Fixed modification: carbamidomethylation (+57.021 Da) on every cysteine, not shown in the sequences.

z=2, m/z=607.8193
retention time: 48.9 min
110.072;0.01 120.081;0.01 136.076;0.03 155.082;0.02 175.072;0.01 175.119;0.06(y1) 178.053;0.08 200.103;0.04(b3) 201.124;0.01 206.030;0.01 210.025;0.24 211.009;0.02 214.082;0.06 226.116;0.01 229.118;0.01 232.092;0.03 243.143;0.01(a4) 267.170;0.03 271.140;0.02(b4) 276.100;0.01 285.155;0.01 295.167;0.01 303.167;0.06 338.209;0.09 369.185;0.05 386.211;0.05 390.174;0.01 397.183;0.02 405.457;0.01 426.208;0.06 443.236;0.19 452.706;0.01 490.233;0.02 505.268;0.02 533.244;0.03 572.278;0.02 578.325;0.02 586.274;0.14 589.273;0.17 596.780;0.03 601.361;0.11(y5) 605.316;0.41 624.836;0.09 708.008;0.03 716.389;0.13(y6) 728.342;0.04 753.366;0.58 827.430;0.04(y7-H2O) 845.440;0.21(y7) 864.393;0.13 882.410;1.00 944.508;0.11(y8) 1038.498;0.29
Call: AGAAVEN[Deamidated]AEIIR
Assignment confidence: 80%
Competing matches: none in contention
Precursor neutral mass: 1213.624 Da

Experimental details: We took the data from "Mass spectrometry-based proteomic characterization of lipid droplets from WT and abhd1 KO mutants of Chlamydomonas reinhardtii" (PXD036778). The origin of the sample is Chlamydomonas reinhardtii. Lipid droplets isolated by sucrose gradient flotation from French-press lysed N-starved cells, detergent and salt washed, trypsin digested, nanoLC-MS/MS on Q Exactive HF, label-free. Experimental condition: material: isolated lipid droplets; treatment: nitrogen starvation; genotype: abhd1-1 knockout. Proteolytic enzyme: trypsin. The instrument used was Q Exactive HF.